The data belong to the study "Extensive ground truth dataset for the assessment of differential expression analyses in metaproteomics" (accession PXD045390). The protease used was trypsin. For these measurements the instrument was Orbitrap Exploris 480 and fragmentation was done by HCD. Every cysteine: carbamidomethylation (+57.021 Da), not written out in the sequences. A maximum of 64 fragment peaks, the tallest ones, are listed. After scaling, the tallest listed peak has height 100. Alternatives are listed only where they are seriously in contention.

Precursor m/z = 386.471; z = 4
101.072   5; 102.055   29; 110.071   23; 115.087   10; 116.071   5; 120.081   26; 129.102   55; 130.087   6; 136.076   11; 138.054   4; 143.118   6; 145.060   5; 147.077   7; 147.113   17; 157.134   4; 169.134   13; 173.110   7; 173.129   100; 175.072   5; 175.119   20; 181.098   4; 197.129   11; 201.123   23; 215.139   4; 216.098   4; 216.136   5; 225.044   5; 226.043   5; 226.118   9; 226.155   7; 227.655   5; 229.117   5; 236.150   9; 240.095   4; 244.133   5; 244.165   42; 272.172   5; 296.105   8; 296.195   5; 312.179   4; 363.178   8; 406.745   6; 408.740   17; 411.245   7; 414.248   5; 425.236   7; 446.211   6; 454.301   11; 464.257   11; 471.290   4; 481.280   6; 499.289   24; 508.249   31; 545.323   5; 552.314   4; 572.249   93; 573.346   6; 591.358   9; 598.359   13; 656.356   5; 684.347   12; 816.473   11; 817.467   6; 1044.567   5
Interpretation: SSKPVVEPQHPLPK
ID confidence: near certain, 99%
Modified residues: none
Monoisotopic mass: 1541.8566 Da
Bonds covered: 8 of 13
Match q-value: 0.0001
Stretches of unproven order: K3-V5, P8-Q9, P11-L12
Annotation: 147.113 = y1; 244.165 = y2; 454.301 = y4; 227.655 = y4²⁺; 591.358 = y5; 816.473 = y7; 408.740 = y7²⁺; 175.072 = b2; 499.289 = b5; 598.359 = b6; 129.102 = y1-H2O; 130.087 = y1-NH3; 226.155 = y2-H2O; 464.257 = y8-H2O²⁺; 481.280 = b5-H2O; 147.077 = a2; 471.290 = a5; 296.195 = int PVV; 363.178 = int PQH; 425.236 = int PVVE; 101.072 = imm(Q); 102.055 = imm(E); 110.071 = imm(H)